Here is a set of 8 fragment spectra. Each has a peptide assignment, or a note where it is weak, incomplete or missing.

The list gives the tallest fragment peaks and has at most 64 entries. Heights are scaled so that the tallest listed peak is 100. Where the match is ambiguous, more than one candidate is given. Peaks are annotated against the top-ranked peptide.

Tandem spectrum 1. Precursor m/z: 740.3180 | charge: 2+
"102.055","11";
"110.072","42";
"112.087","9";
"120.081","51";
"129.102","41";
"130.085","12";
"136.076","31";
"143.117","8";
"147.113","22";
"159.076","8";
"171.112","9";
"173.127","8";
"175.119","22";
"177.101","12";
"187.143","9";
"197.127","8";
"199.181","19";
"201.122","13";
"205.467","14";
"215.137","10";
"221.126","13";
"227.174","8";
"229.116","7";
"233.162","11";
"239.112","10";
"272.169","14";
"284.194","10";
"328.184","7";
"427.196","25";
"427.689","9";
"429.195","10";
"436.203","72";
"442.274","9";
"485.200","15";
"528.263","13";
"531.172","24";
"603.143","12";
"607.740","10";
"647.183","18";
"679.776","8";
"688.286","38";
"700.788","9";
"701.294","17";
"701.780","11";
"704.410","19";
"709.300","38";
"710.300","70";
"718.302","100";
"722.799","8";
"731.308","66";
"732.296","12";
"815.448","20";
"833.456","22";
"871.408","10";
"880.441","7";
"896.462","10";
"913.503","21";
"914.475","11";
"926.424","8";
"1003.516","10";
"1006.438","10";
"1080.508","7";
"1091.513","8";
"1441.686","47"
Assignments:
y1: 175.12
y2: 272.17
y4: 442.27
y6: 704.41
y7: 833.46
b5: 647.18
y7-H2O: 815.45
y8-NH3++: 485.20
y10-NH3++: 607.74
a2: 221.13
precursor-H2O++: 731.31
Imm-E: 102.06
Imm-R-NH3: 112.09
Imm-F: 120.08
Imm-Y: 136.08
Candidate: TFNMDEYVGLPR with a calcium ion in place of two protons (+37.947 Da) (unlocalised) [40%]
Observed mass: 1478.621 Da

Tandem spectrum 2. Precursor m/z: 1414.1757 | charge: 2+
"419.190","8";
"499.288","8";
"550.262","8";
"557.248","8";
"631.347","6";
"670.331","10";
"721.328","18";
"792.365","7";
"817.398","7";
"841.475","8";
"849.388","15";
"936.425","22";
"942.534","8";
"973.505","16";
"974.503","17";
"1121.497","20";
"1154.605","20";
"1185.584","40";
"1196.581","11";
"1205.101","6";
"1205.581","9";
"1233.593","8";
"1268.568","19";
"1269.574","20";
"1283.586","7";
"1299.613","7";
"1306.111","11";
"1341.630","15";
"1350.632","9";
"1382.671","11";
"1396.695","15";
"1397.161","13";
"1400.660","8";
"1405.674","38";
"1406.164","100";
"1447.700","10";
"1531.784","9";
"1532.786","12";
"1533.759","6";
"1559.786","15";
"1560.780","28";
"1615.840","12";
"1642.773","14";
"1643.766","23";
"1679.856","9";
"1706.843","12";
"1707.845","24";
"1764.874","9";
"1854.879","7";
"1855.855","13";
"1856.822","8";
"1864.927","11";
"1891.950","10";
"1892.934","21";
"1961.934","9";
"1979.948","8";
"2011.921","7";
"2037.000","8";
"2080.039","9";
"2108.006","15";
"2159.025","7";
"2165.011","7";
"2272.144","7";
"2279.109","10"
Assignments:
y4: 550.26
y6: 721.33
y7: 792.37
y8: 849.39
y9: 936.43
y11: 1121.50
y12: 1268.57
y15: 1642.77
b6: 557.25
b7: 670.33
b8: 817.40
b9: 973.51
b11: 1185.58
b12: 1299.61
b14: 1559.79
b15: 1706.84
b17: 1891.95
b23++: 1196.58
y3-NH3: 419.19
b18-NH3: 1961.93
a14: 1531.78
precursor-NH3++: 1405.67
b9 iso1: 974.50
y12 iso1: 1269.57
precursor-NH3++ iso1: 1406.16
a14 iso1: 1532.79
b14 iso1: 1560.78
y15 iso1: 1643.77
b15 iso1: 1707.85
Candidate: SGAFGHLFRPDNFIFGQSGAGNNW[+31.9898]AK [85%]
Monoisotopic mass: 2826.3263 Da
Bonds covered: 14 of 25
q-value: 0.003
Protein: Tubulin beta-3 chain (TUBB3, Q13509)
Observed mass: 2826.337 Da

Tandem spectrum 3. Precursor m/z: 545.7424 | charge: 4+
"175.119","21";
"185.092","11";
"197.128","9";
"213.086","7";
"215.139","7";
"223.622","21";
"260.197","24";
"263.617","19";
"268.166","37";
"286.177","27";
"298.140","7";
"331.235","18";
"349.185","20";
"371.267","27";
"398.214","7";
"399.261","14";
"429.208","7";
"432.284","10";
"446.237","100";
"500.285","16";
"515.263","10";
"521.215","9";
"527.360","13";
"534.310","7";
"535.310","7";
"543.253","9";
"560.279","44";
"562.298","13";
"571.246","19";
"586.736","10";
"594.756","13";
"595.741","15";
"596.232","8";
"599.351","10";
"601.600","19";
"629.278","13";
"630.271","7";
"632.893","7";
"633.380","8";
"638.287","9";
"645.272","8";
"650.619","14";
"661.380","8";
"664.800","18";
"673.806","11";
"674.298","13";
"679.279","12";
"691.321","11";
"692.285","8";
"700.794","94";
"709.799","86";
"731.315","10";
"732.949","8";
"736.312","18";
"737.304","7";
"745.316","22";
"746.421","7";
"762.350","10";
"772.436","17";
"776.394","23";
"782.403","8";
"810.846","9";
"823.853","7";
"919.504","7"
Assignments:
y1: 175.12
y3: 349.19
y4: 446.24
y4++: 223.62
y5: 560.28
y6: 691.32
y12++: 674.30
y13++: 709.80
y15++: 823.85
b7: 762.35
y4-NH3: 429.21
y5-NH3: 543.25
y13-H2O++: 700.79
b2-H2O: 213.09
b7-NH3: 745.32
int PS: 185.09
Candidate: ETFGVNNAVYGIDAMNPSSR + a calcium ion in place of two protons (+37.947 Da) (site open) [40%]
Observed mass: 2178.940 Da

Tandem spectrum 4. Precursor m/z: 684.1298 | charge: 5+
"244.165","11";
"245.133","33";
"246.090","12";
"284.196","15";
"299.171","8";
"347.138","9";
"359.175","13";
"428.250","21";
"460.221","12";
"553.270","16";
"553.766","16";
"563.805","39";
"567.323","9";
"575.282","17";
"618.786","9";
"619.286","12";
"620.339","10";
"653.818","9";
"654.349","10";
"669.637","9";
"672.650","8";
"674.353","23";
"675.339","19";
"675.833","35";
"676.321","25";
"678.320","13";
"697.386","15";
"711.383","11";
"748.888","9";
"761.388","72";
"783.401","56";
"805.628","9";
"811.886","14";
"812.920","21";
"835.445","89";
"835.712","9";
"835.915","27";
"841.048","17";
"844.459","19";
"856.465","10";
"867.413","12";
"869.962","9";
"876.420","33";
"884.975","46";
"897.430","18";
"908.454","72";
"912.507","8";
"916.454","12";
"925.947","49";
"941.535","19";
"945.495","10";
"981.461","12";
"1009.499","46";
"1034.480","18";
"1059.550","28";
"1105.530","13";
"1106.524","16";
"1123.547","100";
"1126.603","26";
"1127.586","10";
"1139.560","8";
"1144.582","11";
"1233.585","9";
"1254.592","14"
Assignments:
y8: 916.45
y21+++: 841.05
y28+++: 1106.52
b5: 567.32
b6: 654.35
b7: 783.40
b10: 1139.56
b15++: 867.41
b19++: 1105.53
Candidate: VVRPDSELGE[+57.0215]RPPEDNQSFQYDHEAFLGK [30%]; or VVRPDSELGERPPE[+57.0215]DNQSFQYDHEAFLGK [5%]
Localization is not certain.
Observed mass: 3415.613 Da

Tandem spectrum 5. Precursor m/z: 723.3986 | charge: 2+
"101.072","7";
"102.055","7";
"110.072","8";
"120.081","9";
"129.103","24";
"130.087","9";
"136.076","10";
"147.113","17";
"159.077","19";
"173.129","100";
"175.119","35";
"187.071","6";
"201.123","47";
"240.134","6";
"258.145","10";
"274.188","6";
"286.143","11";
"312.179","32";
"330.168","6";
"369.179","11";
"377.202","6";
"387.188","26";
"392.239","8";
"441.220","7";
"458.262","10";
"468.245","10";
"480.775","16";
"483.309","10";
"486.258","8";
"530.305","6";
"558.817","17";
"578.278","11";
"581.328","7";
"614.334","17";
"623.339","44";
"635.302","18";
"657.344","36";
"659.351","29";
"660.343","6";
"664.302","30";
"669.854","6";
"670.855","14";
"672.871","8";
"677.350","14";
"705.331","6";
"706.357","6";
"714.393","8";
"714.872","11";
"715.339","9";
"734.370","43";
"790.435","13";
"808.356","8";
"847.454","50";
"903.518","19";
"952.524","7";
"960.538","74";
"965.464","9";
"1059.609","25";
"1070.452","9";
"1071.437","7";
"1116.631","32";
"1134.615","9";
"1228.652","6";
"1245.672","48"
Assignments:
y1: 175.12
y2: 312.18
y3: 441.22
y4: 635.30
y5: 734.37
y6: 847.45
y7: 960.54
y7++: 480.78
y8: 1059.61
y8++: 530.31
y9: 1116.63
y9++: 558.82
y10: 1245.67
y10++: 623.34
y11++: 672.87
b2: 201.12
b3: 330.17
b4: 387.19
b5: 486.26
b10: 1134.62
y10-NH3: 1228.65
y10-H2O++: 614.33
b4-H2O: 369.18
b5-H2O: 468.25
b6-H2O: 581.33
a2: 173.13
a5: 458.26
precursor-H2O++: 714.39
int EG-CO: 159.08
int EG: 187.07
Imm-E: 102.06
Imm-H: 110.07
Candidate: TVEGVLIVH[+57.0215]EHR [70%]
Observed mass: 1444.783 Da

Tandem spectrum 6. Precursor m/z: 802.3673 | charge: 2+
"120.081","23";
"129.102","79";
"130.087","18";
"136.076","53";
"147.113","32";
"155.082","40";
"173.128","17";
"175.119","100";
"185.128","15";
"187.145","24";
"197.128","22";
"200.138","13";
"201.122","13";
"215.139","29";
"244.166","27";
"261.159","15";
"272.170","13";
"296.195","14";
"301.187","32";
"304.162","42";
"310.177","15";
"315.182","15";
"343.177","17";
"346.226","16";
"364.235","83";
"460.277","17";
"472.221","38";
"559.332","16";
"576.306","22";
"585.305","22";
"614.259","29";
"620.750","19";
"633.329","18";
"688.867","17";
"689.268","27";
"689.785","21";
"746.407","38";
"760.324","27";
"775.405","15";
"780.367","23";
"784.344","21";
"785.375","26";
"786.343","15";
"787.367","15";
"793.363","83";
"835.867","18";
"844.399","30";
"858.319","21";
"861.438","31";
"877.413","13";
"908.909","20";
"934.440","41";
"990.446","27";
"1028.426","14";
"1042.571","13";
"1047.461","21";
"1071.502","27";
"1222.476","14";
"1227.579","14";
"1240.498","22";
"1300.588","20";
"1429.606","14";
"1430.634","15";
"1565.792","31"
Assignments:
y1: 175.12
y2: 304.16
y5: 633.33
y6: 746.41
y7: 861.44
y8: 1028.43
y10: 1240.50
y10++: 620.75
b3: 364.24
b5: 576.31
b7: 858.32
b11: 1300.59
b12: 1429.61
y7-NH3: 844.40
y10-H2O: 1222.48
b3-H2O: 346.23
precursor-H2O++: 793.36
Candidate: LIHPDEDISLEER and a calcium ion in place of two protons (+37.947 Da), position not fixed by the fragments [90%]
Protein: BUB3-interacting and GLEBS motif-containing protein ZNF207 (ZNF207, O43670)
Observed mass: 1602.720 Da

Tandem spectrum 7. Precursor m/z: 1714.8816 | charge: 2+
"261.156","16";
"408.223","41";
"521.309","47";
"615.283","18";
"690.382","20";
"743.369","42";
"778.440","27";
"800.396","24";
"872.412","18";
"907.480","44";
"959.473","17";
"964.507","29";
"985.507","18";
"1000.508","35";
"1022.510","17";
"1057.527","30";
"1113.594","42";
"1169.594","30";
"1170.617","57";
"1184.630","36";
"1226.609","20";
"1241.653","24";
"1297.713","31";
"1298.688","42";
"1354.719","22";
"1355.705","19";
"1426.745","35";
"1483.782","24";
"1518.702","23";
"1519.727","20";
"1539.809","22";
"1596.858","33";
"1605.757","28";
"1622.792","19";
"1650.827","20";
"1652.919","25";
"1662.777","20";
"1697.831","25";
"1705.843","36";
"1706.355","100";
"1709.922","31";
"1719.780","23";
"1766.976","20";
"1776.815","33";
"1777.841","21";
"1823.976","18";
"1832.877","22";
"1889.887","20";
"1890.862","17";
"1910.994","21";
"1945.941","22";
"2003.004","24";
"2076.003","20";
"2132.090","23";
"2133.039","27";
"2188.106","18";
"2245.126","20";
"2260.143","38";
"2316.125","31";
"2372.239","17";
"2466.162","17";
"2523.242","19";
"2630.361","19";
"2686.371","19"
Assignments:
y2: 261.16
y3: 408.22
y4: 521.31
y7: 778.44
y8: 907.48
y9: 1022.51
y10: 1169.59
y13: 1518.70
y14: 1605.76
y15: 1719.78
y16: 1832.88
y17: 1945.94
y19: 2245.13
y20: 2316.13
y24: 2686.37
y30++: 1650.83
b7: 743.37
b10: 1000.51
b11: 1113.59
b12: 1184.63
b13: 1297.71
b14: 1483.78
b15: 1596.86
b16: 1709.92
b17: 1823.98
b18: 1910.99
b21: 2260.14
b20-NH3++: 1057.53
precursor-H2O++: 1705.84
precursor-NH3++: 1706.36
Candidate: KPPTFGDASVIALE[+57.0215]LLNSGYEFDEGSIIFNK [75%]
Observed mass: 3427.749 Da

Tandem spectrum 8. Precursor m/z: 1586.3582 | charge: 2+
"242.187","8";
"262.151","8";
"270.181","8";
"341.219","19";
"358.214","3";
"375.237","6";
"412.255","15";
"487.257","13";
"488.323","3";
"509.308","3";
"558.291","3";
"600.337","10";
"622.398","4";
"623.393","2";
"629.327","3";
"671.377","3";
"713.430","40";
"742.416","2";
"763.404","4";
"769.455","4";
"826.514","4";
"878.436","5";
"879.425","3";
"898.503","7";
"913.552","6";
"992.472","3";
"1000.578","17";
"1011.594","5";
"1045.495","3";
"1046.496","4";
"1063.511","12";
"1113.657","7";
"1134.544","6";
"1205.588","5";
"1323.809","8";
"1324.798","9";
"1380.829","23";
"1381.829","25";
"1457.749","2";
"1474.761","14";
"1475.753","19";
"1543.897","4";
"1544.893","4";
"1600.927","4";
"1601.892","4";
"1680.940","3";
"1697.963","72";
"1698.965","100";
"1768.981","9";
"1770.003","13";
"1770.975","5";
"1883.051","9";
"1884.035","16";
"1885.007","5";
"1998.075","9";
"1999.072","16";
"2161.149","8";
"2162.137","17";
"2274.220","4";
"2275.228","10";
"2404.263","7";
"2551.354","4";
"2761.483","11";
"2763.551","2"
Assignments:
y2: 262.15
y3: 375.24
y4: 488.32
y6: 713.43
y7: 826.51
y8: 913.55
y9: 1000.58
y10: 1113.66
y12: 1323.81
y13: 1380.83
y14: 1543.90
y15: 1600.93
y16: 1697.96
y17: 1768.98
y18: 1883.05
y19: 1998.08
y20: 2161.15
y21: 2274.22
b2: 270.18
b3: 341.22
b4: 412.26
b5: 509.31
b6: 622.40
b7: 769.46
b8: 898.50
b9: 1011.59
b13: 1474.76
y3-NH3: 358.21
y16-NH3: 1680.94
b13-NH3: 1457.75
a2: 242.19
int PLFE: 487.26
int PLFEL: 600.34
int PLFELY: 763.40
y13 iso1: 1381.83
b13 iso1: 1475.75
y14 iso1: 1544.89
y16 iso1: 1698.97
y19 iso1: 1999.07
y20 iso1: 2162.14
y21 iso1: 2275.23
Candidate: [+57.0215]-LVAAPLFELYDNAPGYGPIISSLPQLLSR [70%]
Observed mass: 3170.702 Da

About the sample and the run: The sample was taken from Homo sapiens. Conditions of this sample: material: cells; extract: anti-Flag immunoprecipitation. Proteins were proteolysed with trypsin. Instrument and fragmentation method: Q Exactive HF, HCD.